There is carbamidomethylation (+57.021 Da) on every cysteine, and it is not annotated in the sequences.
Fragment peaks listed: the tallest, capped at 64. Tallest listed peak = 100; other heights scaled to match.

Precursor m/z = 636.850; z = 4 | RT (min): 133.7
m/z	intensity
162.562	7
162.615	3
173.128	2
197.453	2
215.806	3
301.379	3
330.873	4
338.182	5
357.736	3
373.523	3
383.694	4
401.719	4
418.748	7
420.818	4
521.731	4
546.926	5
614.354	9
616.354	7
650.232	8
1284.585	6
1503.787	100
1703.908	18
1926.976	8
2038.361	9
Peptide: DKAVTVVQSIGTDIIGNLRPEYR [0.60]; alternatively anything else [0.40]
Precursor neutral mass: 2543.371 Da
Explained peaks: y2 at 338.18, b6 at 614.35, y13 at 1503.79, y15 at 1703.91

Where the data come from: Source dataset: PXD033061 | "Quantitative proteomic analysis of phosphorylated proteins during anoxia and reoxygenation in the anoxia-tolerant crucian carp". In terms of species, the sample is from Carassius carassius. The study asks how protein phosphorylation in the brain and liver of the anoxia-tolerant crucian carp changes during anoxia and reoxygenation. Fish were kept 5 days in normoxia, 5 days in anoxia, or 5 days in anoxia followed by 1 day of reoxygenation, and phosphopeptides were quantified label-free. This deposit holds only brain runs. Proteins were subjected to digestion with trypsin. Recorded on Q Exactive.